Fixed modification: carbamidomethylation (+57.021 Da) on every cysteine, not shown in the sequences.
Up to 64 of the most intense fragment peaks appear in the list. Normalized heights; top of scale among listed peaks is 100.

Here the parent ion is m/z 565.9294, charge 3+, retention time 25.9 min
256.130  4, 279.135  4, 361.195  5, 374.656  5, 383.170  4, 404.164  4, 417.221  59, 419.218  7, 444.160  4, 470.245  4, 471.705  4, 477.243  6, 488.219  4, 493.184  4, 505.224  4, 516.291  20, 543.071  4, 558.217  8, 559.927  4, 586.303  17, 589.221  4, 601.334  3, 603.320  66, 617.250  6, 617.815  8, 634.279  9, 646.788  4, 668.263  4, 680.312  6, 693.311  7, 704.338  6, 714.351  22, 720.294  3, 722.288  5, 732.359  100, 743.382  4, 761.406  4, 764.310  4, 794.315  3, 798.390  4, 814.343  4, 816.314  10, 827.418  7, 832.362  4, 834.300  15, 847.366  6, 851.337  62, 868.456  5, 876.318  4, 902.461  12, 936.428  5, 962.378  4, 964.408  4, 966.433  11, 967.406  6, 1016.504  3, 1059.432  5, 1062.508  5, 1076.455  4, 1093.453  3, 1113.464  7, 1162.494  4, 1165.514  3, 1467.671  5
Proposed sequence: DKNFECGIESVGNAR
Probability: 99%
Monoisotopic mass: 1694.7682 Da
Precursor mass error: -1.1 ppm
Explained intensity: 66%
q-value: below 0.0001
Organism: Flavobacterium johnsoniae
Residues the ladder does not order: D1-E5, G12-R15
Interpreted peaks: {"417.221": "y4", "488.219": "b4-NH3", "516.291": "y5", "559.927": "precursor-H2O^3", "586.303": "y6-NH3", "603.320": "y6", "617.250": "b5-NH3", "634.279": "b5", "714.351": "y7-H2O", "732.359": "y7", "794.315": "b6", "834.300": "b7-NH3", "851.337": "b7", "902.461": "y9", "936.428": "a8", "964.408": "b8", "1062.508": "y10", "1076.455": "b9-NH3", "1093.453": "b9", "1162.494": "b10-H2O"}

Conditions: Sampled organism(s): Flavobacterium johnsoniae. Peptides were produced with trypsin as the protease. The instrument was timsTOF Pro.